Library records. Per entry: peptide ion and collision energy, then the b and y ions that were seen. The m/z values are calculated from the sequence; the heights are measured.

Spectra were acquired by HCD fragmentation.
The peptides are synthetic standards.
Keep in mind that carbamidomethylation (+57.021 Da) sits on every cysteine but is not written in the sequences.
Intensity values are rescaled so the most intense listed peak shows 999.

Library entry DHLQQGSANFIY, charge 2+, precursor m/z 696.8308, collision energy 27
m/z 549.752 intensidad 999 <b10++>
m/z 1098.496 intensidad 629 <b10>
m/z 951.428 intensidad 480 <b9>
m/z 295.165 intensidad 200 <y2>
m/z 476.218 intensidad 190 <b9++>
m/z 182.081 intensidad 120 <y1>
m/z 837.385 intensidad 90 <b8>
m/z 494.236 intensidad 80 <b4>
m/z 622.294 intensidad 80 <b5>
m/z 766.348 intensidad 70 <b7>
m/z 253.093 intensidad 50 <b2>
m/z 366.177 intensidad 40 <b3>
m/z 679.316 intensidad 40 <b6>
m/z 1211.580 intensidad 40 <b11>
m/z 383.678 intensidad 20 <b7++>
m/z 419.196 intensidad 20 <b8++>
m/z 606.294 intensidad 20 <b11++>

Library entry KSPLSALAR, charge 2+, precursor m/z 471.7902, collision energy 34
m/z 727.446 intensidad 999 <y7>
m/z 364.227 intensidad 731 <y7++>
m/z 517.309 intensidad 621 <y5>
m/z 814.478 intensidad 475 <y8>
m/z 630.393 intensidad 244 <y6>
m/z 216.134 intensidad 195 <b2>
m/z 175.119 intensidad 146 <y1>
m/z 430.277 intensidad 98 <y4>
m/z 359.240 intensidad 49 <y3>
m/z 407.743 intensidad 49 <y8++>
m/z 246.156 intensidad 24 <y2>
m/z 384.734 intensidad 24 <b8++>

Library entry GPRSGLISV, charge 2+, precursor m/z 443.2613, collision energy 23
m/z 681.404 intensidad 999 <b7>
m/z 205.118 intensidad 789 <y2>
m/z 568.320 intensidad 260 <b6>
m/z 768.436 intensidad 260 <b8>
m/z 118.086 intensidad 140 <y1>
m/z 384.722 intensidad 130 <b8++>
m/z 341.206 intensidad 40 <b7++>
m/z 318.202 intensidad 30 <y3>

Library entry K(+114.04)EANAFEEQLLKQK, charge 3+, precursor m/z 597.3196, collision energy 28
m/z 628.305 intensidad 999 <b5>
m/z 403.266 intensidad 639 <y3>
m/z 516.350 intensidad 629 <y4>
m/z 147.113 intensidad 559 <y1>
m/z 629.434 intensidad 509 <y5>
m/z 275.171 intensidad 480 <y2>
m/z 372.188 intensidad 420 <b2>
m/z 886.536 intensidad 210 <y7>
m/z 904.416 intensidad 210 <b7>
m/z 709.886 intensidad 200 <y12++>
m/z 443.225 intensidad 170 <b3>
m/z 443.771 intensidad 170 <y7++>
m/z 557.268 intensidad 160 <b4>
m/z 1015.578 intensidad 140 <y8>
m/z 379.250 intensidad 130 <y6++>
m/z 508.293 intensidad 90 <y8++>
m/z 517.233 intensidad 90 <b8++>
m/z 452.712 intensidad 80 <b7++>
m/z 774.407 intensidad 80 <y13++>
m/z 1033.458 intensidad 80 <b8>
m/z 314.656 intensidad 50 <b5++>
m/z 674.367 intensidad 50 <y11++>
m/z 315.221 intensidad 40 <y5++>
m/z 388.190 intensidad 40 <b6++>
m/z 1161.517 intensidad 40 <b9>

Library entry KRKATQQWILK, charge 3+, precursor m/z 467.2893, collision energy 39
m/z 147.113 intensidad 999 <y1>
m/z 260.197 intensidad 515 <y2>
m/z 514.293 intensidad 387 <b8++>
m/z 421.254 intensidad 322 <b7++>
m/z 841.500 intensidad 258 <b7>
m/z 357.224 intensidad 204 <b6++>
m/z 713.442 intensidad 150 <b6>
m/z 373.281 intensidad 107 <y3>
m/z 570.835 intensidad 107 <b9++>
m/z 285.203 intensidad 97 <b2>
m/z 559.360 intensidad 97 <y4>
m/z 1027.580 intensidad 97 <b8>
m/z 293.195 intensidad 54 <b5++>
m/z 413.298 intensidad 54 <b3>
m/z 585.383 intensidad 54 <b5>
m/z 187.144 intensidad 32 <y3++>
m/z 687.419 intensidad 32 <y5>

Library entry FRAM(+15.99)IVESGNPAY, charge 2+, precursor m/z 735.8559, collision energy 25
m/z 1121.541 intensidad 999 <b10>
m/z 350.171 intensidad 929 <y3>
m/z 645.319 intensidad 350 <b12++>
m/z 561.274 intensidad 320 <b10++>
m/z 609.800 intensidad 300 <b11++>
m/z 734.402 intensidad 150 <b6>
m/z 863.444 intensidad 150 <b7>
m/z 1007.498 intensidad 80 <b9>
m/z 182.081 intensidad 70 <y1>
m/z 635.333 intensidad 60 <b5>
m/z 950.476 intensidad 50 <b8>
m/z 608.267 intensidad 40 <y6>
m/z 737.310 intensidad 40 <y7>
m/z 253.118 intensidad 30 <y2>
m/z 464.214 intensidad 30 <y4>
m/z 504.253 intensidad 30 <b9++>
m/z 522.249 intensidad 30 <b4>
m/z 1289.631 intensidad 30 <b12>
m/z 304.177 intensidad 20 <b2>
m/z 475.742 intensidad 20 <b8++>
m/z 836.378 intensidad 20 <y8>
m/z 432.226 intensidad 10 <b7++>
m/z 521.235 intensidad 10 <y5>

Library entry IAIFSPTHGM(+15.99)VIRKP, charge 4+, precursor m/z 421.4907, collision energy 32
m/z 576.321 intensidad 999 <y10++>
m/z 619.837 intensidad 829 <y11++>
m/z 693.372 intensidad 699 <y12++>
m/z 185.128 intensidad 629 <b2>
m/z 477.271 intensidad 619 <y8++>
m/z 116.071 intensidad 400 <y1>
m/z 816.476 intensidad 380 <y7>
m/z 445.281 intensidad 320 <b4>
m/z 527.795 intensidad 300 <y9++>
m/z 384.550 intensidad 170 <y10+++>
m/z 400.267 intensidad 140 <y3>
m/z 513.351 intensidad 100 <y4>
m/z 612.419 intensidad 90 <y5>
m/z 953.535 intensidad 90 <y8>
m/z 244.166 intensidad 70 <y2>
m/z 1054.583 intensidad 60 <y9>
m/z 408.742 intensidad 50 <y7++>
m/z 759.455 intensidad 50 <y6>
m/z 413.561 intensidad 40 <y11+++>
m/z 1151.635 intensidad 40 <y10>
m/z 298.213 intensidad 20 <b3>
m/z 318.517 intensidad 20 <y8+++>
m/z 352.199 intensidad 20 <y9+++>
m/z 532.313 intensidad 20 <b5>

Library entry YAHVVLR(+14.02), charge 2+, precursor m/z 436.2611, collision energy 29
m/z 319.211 intensidad 999 <y5++>
m/z 500.355 intensidad 579 <y4>
m/z 401.287 intensidad 370 <y3>
m/z 354.729 intensidad 220 <y6++>
m/z 637.414 intensidad 220 <y5>
m/z 372.167 intensidad 200 <b3>
m/z 189.135 intensidad 100 <y1>
m/z 708.452 intensidad 50 <y6>
m/z 302.219 intensidad 40 <y2>
m/z 235.108 intensidad 30 <b2>
m/z 471.235 intensidad 20 <b4>
m/z 570.303 intensidad 10 <b5>
m/z 683.388 intensidad 10 <b6>